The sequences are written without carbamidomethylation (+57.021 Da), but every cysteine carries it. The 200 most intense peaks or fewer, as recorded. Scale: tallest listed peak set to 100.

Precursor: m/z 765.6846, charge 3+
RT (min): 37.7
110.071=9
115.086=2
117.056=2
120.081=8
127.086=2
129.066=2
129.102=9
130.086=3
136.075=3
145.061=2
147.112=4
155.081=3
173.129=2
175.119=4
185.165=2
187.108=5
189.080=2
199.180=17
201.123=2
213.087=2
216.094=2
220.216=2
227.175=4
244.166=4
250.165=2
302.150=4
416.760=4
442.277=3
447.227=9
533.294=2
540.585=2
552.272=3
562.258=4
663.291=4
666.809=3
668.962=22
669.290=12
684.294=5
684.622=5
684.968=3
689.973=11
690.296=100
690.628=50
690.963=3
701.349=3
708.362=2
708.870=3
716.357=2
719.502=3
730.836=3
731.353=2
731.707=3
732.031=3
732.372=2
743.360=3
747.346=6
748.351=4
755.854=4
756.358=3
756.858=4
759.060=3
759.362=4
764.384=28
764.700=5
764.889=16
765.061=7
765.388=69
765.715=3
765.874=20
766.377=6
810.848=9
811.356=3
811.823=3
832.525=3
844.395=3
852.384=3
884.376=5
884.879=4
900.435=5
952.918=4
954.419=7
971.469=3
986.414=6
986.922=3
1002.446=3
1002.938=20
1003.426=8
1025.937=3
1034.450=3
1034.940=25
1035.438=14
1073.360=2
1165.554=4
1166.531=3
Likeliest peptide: IIPGFM[Oxidation]CQGGDFTRHN[Deamidated]GTGGR (95%)
Mass error: -0.0 ppm
Intensity explained: 47%
Backbone bonds with an ion: 10 of 20
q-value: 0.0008
Precursor neutral mass: 2294.032 Da
Residues the ladder does not order: G4-F5, G9-D11, F12-H15, G17-G20
Ions assigned:
690.296,y19(3+)
690.628,y19(3+)+i
1034.940,y19(2+)
1002.938,y19-CH4SO(2+)
199.180,a2
1035.438,y19(2+)+i
810.848,y15(2+)
447.227,y5
110.071,immonium H
1003.426,b9-NH3
120.081,immonium F
954.419,y18-CH4SO(2+)
986.414,y18(2+)
884.376,y16(2+)
227.175,b2
562.258,y6
175.119,y1
884.879,y16(2+)+i
302.150,int(PGF)
1025.937,y19-H2O(2+)
552.272,y10(2+)
730.836,y14(2+)
1002.446,b9-H2O
986.922,y18(2+)+i
666.809,y13(2+)
690.963,y19(3+)+2i
811.356,y15(2+)+i

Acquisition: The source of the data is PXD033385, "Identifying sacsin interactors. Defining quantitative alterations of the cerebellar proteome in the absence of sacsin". The study covers Homo sapiens and Mus musculus. Experimental condition: strain: C57BL/6; material: cerebellum; genotype: Sacs knockout; extract: whole tissue lysate (8 M urea); method: Orbitrap Exploris 480. The protein sample was treated with trypsin for digestion. Note that fragmentation was by HCD.